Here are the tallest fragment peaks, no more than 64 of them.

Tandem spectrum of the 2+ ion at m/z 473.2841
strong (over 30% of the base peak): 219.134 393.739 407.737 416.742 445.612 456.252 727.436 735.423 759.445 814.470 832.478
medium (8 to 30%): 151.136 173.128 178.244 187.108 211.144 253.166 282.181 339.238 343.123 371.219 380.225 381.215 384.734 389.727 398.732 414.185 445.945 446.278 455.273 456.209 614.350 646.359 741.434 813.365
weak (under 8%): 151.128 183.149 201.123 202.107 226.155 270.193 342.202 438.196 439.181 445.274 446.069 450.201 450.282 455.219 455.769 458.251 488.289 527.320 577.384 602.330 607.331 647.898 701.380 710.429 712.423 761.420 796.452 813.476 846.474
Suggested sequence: PLKSTSLSL
Confidence in the match: fairly high
Other contenders: LPKSTSLSL (very low)
Two adjacent residues could be the other way round.
PTMs: none
Chemical formula: C42H76N10O14
Calculated mass: 944.5542 Da
Bond coverage: 6 of 8
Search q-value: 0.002
Source protein: Retinoblastoma-associated protein (RB1, P06400)
Residues: 641-649
Protein's organism: Homo sapiens
Peaks accounted for for the first candidate:
* 219.134 = y2
* 607.331 = y6
* 735.423 = y7
* 211.144 = b2
* 339.238 = b3
* 527.320 = b5
* 614.350 = b6
* 727.436 = b7
* 814.470 = b8
* 407.737 = b8^2
* 201.123 = y2-H2O
* 796.452 = b8-H2O
* 398.732 = b8-H2O^2
* 183.149 = a2

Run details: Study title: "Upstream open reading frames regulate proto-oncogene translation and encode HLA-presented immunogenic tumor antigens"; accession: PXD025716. This sample is of Homo sapiens origin. Conditions of this sample: material: CD34-enriched hematopoietic progenitor cells from mobilized blood; clinical group: benign (no hematological malignancy); extract: HLA class I peptides (W6/32 immunoaffinity); method: nano-LC-MS/MS, Orbitrap Fusion Lumos, CID, positive. Note that the peptides were measured with no protease digestion. How were the ions fragmented? By CID.